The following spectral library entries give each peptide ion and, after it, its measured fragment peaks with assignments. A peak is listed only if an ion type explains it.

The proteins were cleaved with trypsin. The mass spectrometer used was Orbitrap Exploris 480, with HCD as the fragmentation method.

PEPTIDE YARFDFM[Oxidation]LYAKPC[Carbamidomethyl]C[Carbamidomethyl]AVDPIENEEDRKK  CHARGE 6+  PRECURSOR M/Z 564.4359
- 120.081 <32.5> <immonium F>
- 129.102 <58.3> <y1-H2O>
- 130.086 <13.4> <y1-NH3>
- 133.043 <17.1> <immonium C(cam)>
- 136.076 <90.8> <immonium Y>
- 147.113 <25.5> <y1>
- 183.149 <39.6> <internal PI-CO>
- 207.113 <6.6> <a2>
- 211.144 <12.6> <internal PI>
- 215.103 <6.7> <internal VD>
- 226.083 <8.8> <internal EN-H2O>
- 230.096 <6.3> <internal PC[Carbamidomethyl]-CO>
- 235.108 <6.7> <b2>
- 243.134 <9.8> <internal IE>
- 244.093 <8.1> <internal EN>
- 258.090 <10.5> <internal PC[Carbamidomethyl]>
- 275.208 <6.7> <y2>
- 393.710 <7.1> <y6-H2O(2+)>
- 418.122 <9.2> <internal PC[Carbamidomethyl]C[Carbamidomethyl]>
- 419.886 <45.2> <y10(3+)>
- 431.308 <19.3> <y3>
- 459.735 <28.1> <y7(2+)>
- 474.207 <50.3> <b7(2+)>
- 489.158 <10.2> <internal PC[Carbamidomethyl]C[Carbamidomethyl]A>
- 515.251 <73.4> <y8-H2O(2+)>
- 524.256 <100.0> <y8(2+)>
- 530.750 <21.1> <b8(2+)>
- 546.337 <12.9> <y4>
- 580.799 <30.9> <y9(2+)>
- 612.284 <6.1> <b9(2+)>
- 620.323 <10.3> <y10-H2O(2+)>
- 620.818 <7.3> <y10-NH3(2+)>
- 629.325 <80.5> <y10(2+)>
- 653.305 <35.2> <b5>
- 675.377 <18.6> <y5>
- 686.838 <19.5> <y11(2+)>
- 703.255 <20.4> <internal PC[Carbamidomethyl]C[Carbamidomethyl]AVD>
- 800.374 <50.6> <b6>
- 804.422 <23.5> <y6>
- 840.393 <7.2> <b13(2+)>
- 840.892 <8.5> <b13(2+) iso1>
- 918.460 <22.3> <y7>
- 947.408 <42.1> <b7>
- 955.924 <16.4> <b15(2+)>
- 1029.498 <7.2> <y8-H2O>
- 1032.495 <6.7> <a8>
- 1047.506 <24.6> <y8>
- 1060.491 <31.6> <b8>
- 1062.969 <10.8> <b17(2+)>
- 1160.596 <6.1> <y9>
- 1223.552 <8.9> <b9>
- 1294.604 <14.8> <b10>
Confidence: near certain

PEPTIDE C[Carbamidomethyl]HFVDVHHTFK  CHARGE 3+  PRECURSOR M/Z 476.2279
- 120.081 <53.0> <immonium F>
- 129.102 <100.0> <y1-H2O>
- 130.086 <55.8> <y1-NH3>
- 133.043 <12.9> <a1>
- 147.113 <73.1> <y1>
- 270.103 <18.2> <a2>
- 280.087 <10.2> <b2-H2O>
- 294.181 <17.4> <y2>
- 298.097 <77.1> <b2>
- 335.178 <25.2> <y5(2+)>
- 395.230 <11.8> <y3>
- 422.884 <11.2> <y10(3+)>
- 445.165 <15.3> <b3>
- 470.557 <14.5> <parent-NH3(3+)>
- 532.288 <32.2> <y4>
- 659.261 <31.8> <b5>
- 669.352 <12.6> <y5>
- 758.330 <19.9> <b6>
- 883.443 <18.8> <y7>
- 1032.442 <12.7> <b8>
Confidence: near certain